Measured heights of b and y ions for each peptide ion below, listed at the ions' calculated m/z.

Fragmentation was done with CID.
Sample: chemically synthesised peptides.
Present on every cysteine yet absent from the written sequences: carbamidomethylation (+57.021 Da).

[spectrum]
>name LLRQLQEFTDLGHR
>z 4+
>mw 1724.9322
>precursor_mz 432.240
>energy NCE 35
500.595=999 = y(12)+++
538.290=398 = y(13)+++
487.738=310 = y(8)++
376.742=223 = b(6)++
369.199=200 = y(3)
622.835=198 = b(10)++
241.645=192 = y(4)++
423.217=164 = y(7)++
551.767=146 = y(9)++
368.181=115 = y(9)+++
312.178=96 = y(2)
312.713=96 = b(5)++
299.159=85 = y(5)++
624.419=81 = b(5)
349.683=76 = y(6)++
227.175=69 = b(2)
482.283=58 = y(4)
511.335=58 = b(4)
441.264=48 = b(7)++
597.310=47 = y(5)
698.358=40 = y(6)
514.798=39 = b(8)++
752.478=32 = b(6)
175.119=26 = y(1)
383.277=24 = b(3)
608.309=22 = y(10)++
185.103=21 = y(3)++
565.322=19 = b(9)++
156.593=18 = y(2)++
881.520=13 = b(7)
405.875=13 = y(10)+++
256.171=12 = b(4)++
517.947=11 = b(13)+++
282.480=9 = y(7)+++
845.426=8 = y(7)
679.377=6 = b(11)++
233.458=5 = y(6)+++
672.339=5 = y(11)++
325.495=4 = y(8)+++
448.562=3 = y(11)+++
192.142=2 = b(3)++
750.389=2 = y(12)++
974.469=2 = y(8)
707.888=2 = b(12)++
1028.589=1 = b(8)
1244.663=1 = b(10)
1129.636=1 = b(9)
161.433=1 = y(4)+++
776.418=1 = b(13)++

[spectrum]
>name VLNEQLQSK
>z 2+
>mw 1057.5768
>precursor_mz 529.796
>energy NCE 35
846.432=999 = y(7)
213.160=196 = b(2)
732.389=169 = y(6)
603.346=149 = y(5)
475.287=148 = y(4)
362.203=140 = y(3)
423.719=139 = y(7)++
234.145=129 = y(2)
825.446=118 = b(7)
697.388=86 = b(6)
480.261=78 = y(8)++
584.304=76 = b(5)
456.245=64 = b(4)
327.203=57 = b(3)
959.516=42 = y(8)
912.479=36 = b(8)
366.698=2 = y(6)++

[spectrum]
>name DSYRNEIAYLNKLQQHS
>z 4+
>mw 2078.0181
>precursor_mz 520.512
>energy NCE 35
601.320=999 = y(10)++
439.704=439 = b(7)++
565.801=408 = y(9)++
626.327=266 = y(15)+++
657.862=195 = y(11)++
765.316=150 = b(6)
475.222=145 = b(8)++
401.216=141 = y(10)+++
377.537=99 = y(9)+++
383.162=97 = b(6)++
658.666=89 = b(16)+++
427.728=74 = y(7)++
878.400=49 = b(7)
613.296=47 = b(10)++
556.754=45 = b(9)++
571.973=43 = y(14)+++
499.226=31 = y(4)
438.910=28 = y(11)+++
636.274=26 = b(5)
949.437=26 = b(8)
481.925=26 = y(12)+++
612.310=19 = y(5)
655.338=19 = y(16)+++
670.318=18 = b(11)++
203.066=17 = b(2)
722.383=11 = y(12)++
371.167=10 = y(3)
570.293=10 = b(14)+++
243.109=9 = y(2)
779.405=8 = y(13)++
734.365=7 = b(12)++
740.405=6 = y(6)
370.706=5 = y(6)++
306.659=4 = y(5)++
527.607=4 = b(13)+++
323.182=4 = y(8)+++
261.619=3 = b(4)++
318.640=3 = b(5)++
247.473=3 = y(6)+++
285.487=3 = y(7)+++
1112.501=3 = b(9)
854.448=2 = y(7)
857.455=2 = y(14)++
186.087=2 = y(3)++
790.907=2 = b(13)++
250.117=2 = y(4)++
967.532=1 = y(8)
987.495=1 = b(16)++
522.231=1 = b(4)
982.503=1 = y(16)++
1339.628=1 = b(11)
1130.595=1 = y(9)

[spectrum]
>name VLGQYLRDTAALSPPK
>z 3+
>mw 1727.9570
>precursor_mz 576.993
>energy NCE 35
758.910=999 = y(14)++
612.372=106 = y(6)
815.452=106 = y(15)++
694.880=84 = b(13)++
559.304=76 = b(10)++
666.370=62 = y(12)++
341.218=61 = y(3)
428.250=59 = y(4)
541.334=54 = y(5)
651.364=51 = b(12)++
213.160=49 = b(2)
683.409=43 = y(7)
523.785=36 = b(9)++
594.822=34 = b(11)++
730.399=33 = y(13)++
528.296=30 = y(10)++
584.838=21 = y(11)++
342.208=14 = y(7)++
561.303=13 = b(5)
415.748=10 = b(7)++
899.483=9 = y(9)
743.407=9 = b(14)++
473.261=8 = b(8)++
398.240=7 = b(4)
791.933=7 = b(15)++
244.166=6 = y(2)
674.387=5 = b(6)
784.456=5 = y(8)
270.181=5 = b(3)
1188.637=4 = b(11)
945.515=3 = b(8)
1117.600=3 = b(10)
830.488=3 = b(7)
392.732=3 = y(8)++
306.689=2 = y(6)++
1046.563=2 = b(9)
271.171=2 = y(5)++
450.245=1 = y(9)++
171.113=1 = y(3)++
1388.753=1 = b(13)

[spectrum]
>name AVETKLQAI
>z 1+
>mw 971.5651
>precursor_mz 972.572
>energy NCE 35
841.478=999 = b(8)
770.441=654 = b(7)
642.382=441 = b(6)
673.424=176 = y(6)
529.298=127 = b(5)
401.203=104 = b(4)
802.467=86 = y(7)
572.377=72 = y(5)
444.282=6 = y(4)
901.535=5 = y(8)
300.155=4 = b(3)
331.198=3 = y(3)

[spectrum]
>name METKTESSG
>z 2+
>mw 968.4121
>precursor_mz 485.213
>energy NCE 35
709.336=999 = y(7)
261.090=517 = b(2)
838.379=246 = y(8)
447.697=186 = b(8)++
608.289=115 = y(6)
362.138=90 = b(3)
807.355=86 = b(7)
250.103=68 = y(3)
480.194=41 = y(5)
720.323=32 = b(6)
404.181=31 = b(7)++
163.071=28 = y(2)
379.146=15 = y(4)
355.172=10 = y(7)++
490.233=8 = b(4)
304.648=7 = y(6)++
245.620=7 = b(4)++
419.693=3 = y(8)++
360.665=3 = b(6)++
296.144=2 = b(5)++

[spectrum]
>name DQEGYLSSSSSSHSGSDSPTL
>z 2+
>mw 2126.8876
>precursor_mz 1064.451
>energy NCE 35
1422.598=999 = y(15)
1798.700=585 = b(18)
1335.566=530 = y(14)
998.904=502 = b(20)++
1535.682=383 = y(16)
1248.534=368 = y(13)
1161.502=336 = y(12)
1711.668=312 = b(17)
1006.938=288 = y(20)++
942.908=213 = y(19)++
706.304=212 = b(6)
987.438=178 = y(10)
330.202=158 = y(3)
900.406=151 = y(9)
793.336=140 = b(7)
417.234=137 = y(4)
1074.470=124 = y(11)
1755.767=123 = y(18)
1365.555=114 = b(13)
967.400=105 = b(9)
593.220=104 = b(5)
1509.609=85 = b(15)
1596.641=84 = b(16)
948.380=77 = b(19)++
880.368=72 = b(8)
763.347=70 = y(8)
1452.587=58 = b(14)
1698.745=52 = y(17)
899.854=51 = b(18)++
532.261=48 = y(5)
878.387=43 = y(18)++
676.315=43 = y(7)
856.338=31 = b(17)++
619.293=28 = y(6)
373.135=27 = b(3)
1141.464=25 = b(11)
430.157=25 = b(4)
1884.809=22 = y(19)
1228.496=20 = b(12)
849.876=18 = y(17)++
755.308=11 = b(15)++
768.345=9 = y(16)++
711.803=6 = y(15)++
726.797=5 = b(14)++
798.824=5 = b(16)++
668.287=5 = y(14)++
494.223=2 = y(10)++
683.281=1 = b(13)++
581.255=1 = y(12)++
1996.800=1 = b(20)

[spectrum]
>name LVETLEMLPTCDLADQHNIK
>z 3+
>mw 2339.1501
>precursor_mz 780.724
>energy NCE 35
892.919=999 = y(15)++
1064.506=759 = y(18)++
706.335=569 = y(12)++
828.398=456 = y(14)++
762.877=413 = y(13)++
949.461=251 = y(16)++
556.334=95 = b(5)
929.501=93 = b(8)
685.377=69 = b(6)
816.417=62 = b(7)
443.250=40 = b(4)
342.202=27 = b(3)
754.384=26 = y(6)
639.357=19 = y(5)
511.299=18 = y(4)
657.809=12 = y(11)++
825.421=12 = y(7)
1411.663=11 = y(12)
938.505=11 = y(8)
469.756=9 = y(8)++
374.240=9 = y(3)
413.214=7 = y(7)++
1040.988=7 = b(18)++
1127.602=6 = b(10)
527.270=6 = y(9)++
1097.530=5 = b(19)++
1053.532=4 = y(9)
607.285=3 = y(10)++
1213.563=3 = y(10)
320.182=2 = y(5)++
1402.659=2 = b(12)
260.197=2 = y(2)
377.696=2 = y(6)++
1026.554=2 = b(9)
1586.780=1 = b(14)
1655.788=1 = y(14)
256.153=1 = y(4)++
1524.748=1 = y(13)

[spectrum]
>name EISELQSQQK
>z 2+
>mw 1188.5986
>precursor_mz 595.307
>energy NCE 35
490.262=999 = y(4)
618.321=687 = y(5)
947.479=578 = y(8)
731.405=461 = y(6)
474.243=444 = y(8)++
700.351=145 = b(6)
330.166=138 = b(3)
860.447=137 = y(7)
572.293=135 = b(5)
403.230=96 = y(3)
243.134=89 = b(2)
275.171=84 = y(2)
1043.500=57 = b(9)
459.209=57 = b(4)
430.727=54 = y(7)++
787.383=49 = b(7)
915.442=46 = b(8)
530.785=22 = y(9)++
366.206=16 = y(6)++
309.664=2 = y(5)++
1060.563=1 = y(9)

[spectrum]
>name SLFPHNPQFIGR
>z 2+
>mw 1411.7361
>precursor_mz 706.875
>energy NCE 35
663.359=999 = y(11)++
533.283=568 = y(9)++
717.404=281 = y(6)
1238.632=243 = b(11)
484.757=222 = y(8)++
831.447=193 = y(7)
591.309=165 = b(10)++
606.817=158 = y(10)++
793.399=155 = b(7)
1065.559=154 = y(9)
696.346=149 = b(6)
348.192=137 = b(3)
620.352=132 = y(5)
968.506=123 = y(8)
359.206=115 = y(6)++
461.233=108 = b(8)++
416.227=74 = y(7)++
582.303=68 = b(5)
492.293=62 = y(4)
445.245=54 = b(4)
921.458=43 = b(8)
232.140=38 = y(2)
345.224=27 = y(3)
1181.610=24 = b(10)
534.767=18 = b(9)++
1068.526=13 = b(9)
201.123=11 = b(2)